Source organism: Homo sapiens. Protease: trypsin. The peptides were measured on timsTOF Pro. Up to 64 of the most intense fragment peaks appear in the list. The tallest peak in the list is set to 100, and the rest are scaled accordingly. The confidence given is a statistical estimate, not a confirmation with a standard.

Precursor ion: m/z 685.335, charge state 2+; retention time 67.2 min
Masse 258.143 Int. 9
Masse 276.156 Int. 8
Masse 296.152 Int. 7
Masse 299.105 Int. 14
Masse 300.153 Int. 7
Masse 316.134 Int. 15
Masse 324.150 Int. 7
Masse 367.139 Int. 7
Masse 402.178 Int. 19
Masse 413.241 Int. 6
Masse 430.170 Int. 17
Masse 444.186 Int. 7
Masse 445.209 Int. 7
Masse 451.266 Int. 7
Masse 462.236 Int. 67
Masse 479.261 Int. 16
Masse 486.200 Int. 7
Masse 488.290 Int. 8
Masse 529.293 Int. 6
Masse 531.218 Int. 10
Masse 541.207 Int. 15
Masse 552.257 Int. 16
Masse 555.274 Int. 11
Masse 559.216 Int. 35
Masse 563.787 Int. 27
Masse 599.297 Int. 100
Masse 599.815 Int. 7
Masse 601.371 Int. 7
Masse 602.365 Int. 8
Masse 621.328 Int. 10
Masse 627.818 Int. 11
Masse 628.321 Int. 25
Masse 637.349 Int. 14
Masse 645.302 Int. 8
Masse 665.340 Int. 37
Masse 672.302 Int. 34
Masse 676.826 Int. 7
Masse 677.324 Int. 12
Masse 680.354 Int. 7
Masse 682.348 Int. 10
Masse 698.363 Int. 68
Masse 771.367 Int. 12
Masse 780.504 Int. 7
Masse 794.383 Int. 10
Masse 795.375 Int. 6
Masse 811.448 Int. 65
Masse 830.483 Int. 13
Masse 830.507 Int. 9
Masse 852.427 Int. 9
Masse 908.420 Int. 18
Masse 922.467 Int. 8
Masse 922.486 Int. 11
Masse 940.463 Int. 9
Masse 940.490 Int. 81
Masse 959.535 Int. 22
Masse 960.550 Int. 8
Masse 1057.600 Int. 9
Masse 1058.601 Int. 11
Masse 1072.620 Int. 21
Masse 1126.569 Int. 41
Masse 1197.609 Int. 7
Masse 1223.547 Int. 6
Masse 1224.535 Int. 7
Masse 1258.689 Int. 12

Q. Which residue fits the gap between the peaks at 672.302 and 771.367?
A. With a residue mass of 99.068, valine (V) matches the gap of 99.065.

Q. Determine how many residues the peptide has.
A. Peptide length = 11 residues.

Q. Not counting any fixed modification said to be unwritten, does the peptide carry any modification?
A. Yes. To be listed: deamidation on N1.

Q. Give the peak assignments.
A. y2 276.156, y3 462.236, y4 599.297, y5 698.363, y6 811.448, y7 940.490, y8 1126.569, y8^2 563.787, y9 1197.609, y10^2 627.818, b4 430.170, b5 559.216, b6 672.302, b7 771.367, b8 908.420, b10 1223.547, y2-H2O 258.143, y3-NH3 445.209, y5-H2O 680.354, y7-H2O 922.486, y8-NH3^2 555.274, b5-H2O 541.207, a4 402.178, a5 531.218, parent-NH3^2 676.826, internal GAWE 444.186, internal EIVH 479.261, internal VHWE 552.257, parent-NH3^2 isotope 677.324

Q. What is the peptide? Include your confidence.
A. N[+0.9840]GAWEIVHWEK [almost certain, 99%]

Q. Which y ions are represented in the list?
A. y2, y3, y4, y5, y6, y7, y8, y9 and y10.